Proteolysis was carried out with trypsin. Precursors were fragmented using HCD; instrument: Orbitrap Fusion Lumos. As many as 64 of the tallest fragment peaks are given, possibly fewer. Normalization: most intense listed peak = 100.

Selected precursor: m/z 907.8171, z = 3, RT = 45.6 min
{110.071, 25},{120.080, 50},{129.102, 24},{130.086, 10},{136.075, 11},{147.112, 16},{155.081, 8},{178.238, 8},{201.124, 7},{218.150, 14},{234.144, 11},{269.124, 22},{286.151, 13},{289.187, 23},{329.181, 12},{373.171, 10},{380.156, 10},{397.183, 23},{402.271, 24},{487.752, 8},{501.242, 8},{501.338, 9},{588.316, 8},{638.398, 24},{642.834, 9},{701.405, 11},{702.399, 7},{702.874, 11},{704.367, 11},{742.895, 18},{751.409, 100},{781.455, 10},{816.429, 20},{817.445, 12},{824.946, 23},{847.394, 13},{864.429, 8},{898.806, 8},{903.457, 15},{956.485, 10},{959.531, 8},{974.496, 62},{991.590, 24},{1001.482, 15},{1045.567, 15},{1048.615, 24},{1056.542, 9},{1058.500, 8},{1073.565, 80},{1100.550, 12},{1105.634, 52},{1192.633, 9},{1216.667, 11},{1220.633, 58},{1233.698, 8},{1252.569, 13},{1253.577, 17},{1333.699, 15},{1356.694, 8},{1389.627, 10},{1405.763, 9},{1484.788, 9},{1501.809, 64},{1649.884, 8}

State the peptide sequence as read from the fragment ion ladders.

The 3+ precursor ion, m/z 907.8171, has neutral mass 2720.429 Da.

y series, read from the C-terminus, starting from water plus a proton (19.018):
y1 147.112: +128.094 = K
y2 218.150: +71.038 = A
y3 289.187: +71.037 = A
y4 402.271: +113.084 = L/I
y5 501.338: +99.067 = V
y6 638.398: +137.060 = H
y7 781.455: +143.057 = E(+14.02)
y9 991.590: +210.135 = a gap (could be L/I + P, in either order)
y10 1048.615: +57.025 = G
y11 1105.634: +57.019 = G
y12 1233.698: +128.064 = Q
y? 1501.809: +268.111 = a gap (could be H + M, in either order)
Final y -> MH+: 1219.63 = a gap that this step does not resolve

Series: b; read from: N-terminus; start: a proton (1.007):
b? 588.316: +587.309 = a gap that this step does not resolve
b? 701.405: +113.089 = L/I
b? 816.429: +115.024 = D
b? 903.457: +87.028 = S
b? 974.496: +71.039 = A
b? 1073.565: +99.069 = V
b? 1220.633: +147.068 = F

The steps fix [gap 587.309]LDSAVF[gap 268.111]QGG[gap 210.135]E[+14.0157]HVLAAK, where a mass stands for residues that they leave open. Leu and Ile weigh the same, so both are written L.

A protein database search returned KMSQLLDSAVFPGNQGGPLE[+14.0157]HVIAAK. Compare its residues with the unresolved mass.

- KMSQL: calculated 587.310, observed 587.309
- PGN: calculated 268.117, observed 268.111
- PL: calculated 210.137, observed 210.135
Its calculated mass is 2720.432 Da, and the precursor gives 2720.429.

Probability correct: 90%
Peak labels:
110.07 → Imm-H
120.08 → Imm-F
129.10 → y1-H2O+
130.09 → y1-NH3+
147.11 → y1+
155.08 → int PG
201.12 → y2-NH3+
218.15 → y2+
269.12 → int PGN
286.15 → b5-NH3++
289.19 → y3+
329.18 → int SQL
373.17 → int DSAV
397.18 → int PGNQ
402.27 → y4+
487.75 → b9++
501.34 → y5+
588.32 → b5+
638.40 → y6+
701.41 → b6+
742.90 → y15-NH3++
751.41 → y15++
781.46 → y7+
816.43 → b7+
824.95 → y16++
903.46 → b8+
956.49 → b9-H2O+
974.50 → b9+
991.59 → y9+
1045.57 → a10+
1048.62 → y10+
1056.54 → b10-NH3+
1073.57 → b10+
1105.63 → y11+
1192.63 → a11+
1216.67 → y12-NH3+
1220.63 → b11+
1233.70 → y12+
1356.69 → b13-H2O+
1484.79 → y15-NH3+
1501.81 → y15+